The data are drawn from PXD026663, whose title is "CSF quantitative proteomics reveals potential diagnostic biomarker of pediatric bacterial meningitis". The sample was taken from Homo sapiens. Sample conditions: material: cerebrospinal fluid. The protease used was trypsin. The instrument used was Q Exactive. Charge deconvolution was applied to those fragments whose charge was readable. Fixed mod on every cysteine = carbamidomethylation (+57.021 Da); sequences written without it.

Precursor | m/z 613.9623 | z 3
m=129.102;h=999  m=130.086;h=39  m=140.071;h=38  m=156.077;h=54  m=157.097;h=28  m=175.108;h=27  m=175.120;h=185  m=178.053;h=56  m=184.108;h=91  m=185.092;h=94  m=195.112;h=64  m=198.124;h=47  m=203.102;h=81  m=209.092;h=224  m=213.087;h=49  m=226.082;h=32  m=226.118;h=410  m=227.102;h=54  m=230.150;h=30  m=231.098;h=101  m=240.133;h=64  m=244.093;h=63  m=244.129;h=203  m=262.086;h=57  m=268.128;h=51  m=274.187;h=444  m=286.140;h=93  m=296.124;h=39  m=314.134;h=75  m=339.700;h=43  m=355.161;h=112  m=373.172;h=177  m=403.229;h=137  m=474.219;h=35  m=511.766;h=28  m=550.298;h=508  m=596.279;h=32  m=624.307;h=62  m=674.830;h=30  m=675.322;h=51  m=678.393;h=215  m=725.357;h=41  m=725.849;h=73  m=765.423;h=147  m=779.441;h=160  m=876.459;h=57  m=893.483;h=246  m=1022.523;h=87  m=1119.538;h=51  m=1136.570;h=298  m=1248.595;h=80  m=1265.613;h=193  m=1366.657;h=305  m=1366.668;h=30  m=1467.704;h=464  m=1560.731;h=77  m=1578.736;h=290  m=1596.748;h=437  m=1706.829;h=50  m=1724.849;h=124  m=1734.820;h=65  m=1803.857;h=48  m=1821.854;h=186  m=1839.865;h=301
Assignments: TT-CO internal at 175.108 | y1 at 175.120 | TT-H2O internal at 185.092 | TT internal at 203.102 | ET-H2O internal at 213.087 | EN-H2O internal at 226.082 | b2-H2O at 226.118 | b2-NH3 at 227.102 | TK internal at 230.150 | ET internal at 231.098 | EN internal at 244.093 | b2 at 244.129 | y2 at 274.187 | y5++ at 339.700 | b3-H2O at 355.161 | b3 at 373.172 | y3 at 403.229 | b4 at 474.219 | y8++ at 511.766 | y4 at 550.298 | y10-H2O++ at 624.307 | y11-H2O++ at 674.830 | y11-NH3++ at 675.322 | y5 at 678.393 | y12-H2O++ at 725.357 | y12-NH3++ at 725.849 | y6 at 779.441 | y7-NH3 at 876.459 | y7 at 893.483 | y8 at 1022.523 | y9-NH3 at 1119.538 | y9 at 1136.570 | y10-NH3 at 1248.595 | y10 at 1265.613 | y11 at 1366.657 | y12 at 1467.704 | y13-H2O at 1578.736 | y13 at 1596.748 | y14-H2O at 1706.829 | y14 at 1724.849 | precursor at 1839.865
ID: DKETTENENTKFEVR
Confidence: almost certain
Other contenders: none
Modified residues: none
Bonds covered: 14 of 14
Source protein: Secretogranin-1 (CHGB, P05060)
Location: 70-84
Taxon: Homo sapiens